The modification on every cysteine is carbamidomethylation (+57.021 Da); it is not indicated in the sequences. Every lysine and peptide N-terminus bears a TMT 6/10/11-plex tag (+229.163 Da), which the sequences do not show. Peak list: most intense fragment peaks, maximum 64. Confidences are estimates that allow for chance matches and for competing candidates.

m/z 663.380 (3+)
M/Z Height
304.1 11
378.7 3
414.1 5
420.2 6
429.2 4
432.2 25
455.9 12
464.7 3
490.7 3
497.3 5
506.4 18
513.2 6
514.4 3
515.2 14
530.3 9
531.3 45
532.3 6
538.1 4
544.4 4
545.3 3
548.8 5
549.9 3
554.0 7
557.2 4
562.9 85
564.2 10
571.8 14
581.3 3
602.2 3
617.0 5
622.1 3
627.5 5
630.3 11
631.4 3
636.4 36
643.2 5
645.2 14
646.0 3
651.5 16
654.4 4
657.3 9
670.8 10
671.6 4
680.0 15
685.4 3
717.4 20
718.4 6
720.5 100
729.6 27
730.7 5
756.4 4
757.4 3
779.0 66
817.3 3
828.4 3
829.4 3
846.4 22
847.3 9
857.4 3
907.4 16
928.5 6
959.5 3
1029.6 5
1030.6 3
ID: ALASLATATLESVVQER
Estimated confidence: 99%
Theoretical neutral mass: 1987.1153 Da | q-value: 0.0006 | Protein match: DNA-directed RNA polymerase III subunit RPC3 (POLR3C, Q9BUI4) | Organism: Homo sapiens | Observed mass: 1987.118 Da | Order taken from the database: A1-L5, T7-A8
Labelled peaks: 304.1 = y2 | 432.2 = y3 | 531.3 = y4 | 630.3 = y5 | 717.4 = y6 | 846.4 = y7 | 959.5 = y8 | 685.4 = b5 | 756.4 = b6 | 928.5 = b8 | 1029.6 = b9 | 515.2 = b9++ | 571.8 = b10++ | 636.4 = b11++ | 680.0 = b12++ | 729.6 = b13++ | 779.0 = b14++ | 907.4 = b16++ | 828.4 = y7-H2O | 455.9 = b8-H2O++ | 506.4 = b9-H2O++ | 562.9 = b10-H2O++ | 670.8 = b12-H2O++ | 720.5 = b13-H2O++ | 657.3 = parent-H2O+++ | 532.3 = y4 isotope | 631.4 = y5 isotope | 718.4 = y6 isotope | 847.3 = y7 isotope | 1030.6 = b9 isotope

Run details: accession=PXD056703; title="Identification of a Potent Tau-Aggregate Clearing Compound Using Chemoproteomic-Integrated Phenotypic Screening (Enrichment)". Origin (species): Homo sapiens. Conditions of this sample: strain: SH-SY5Y; material: cell lysate; extract: streptavidin enrichment of probe-labelled proteins. Enzyme used for proteolysis: trypsin. Instrument and fragmentation method: Orbitrap Fusion Lumos, CID. MS2 resolution: low (0.5 m/z tolerance).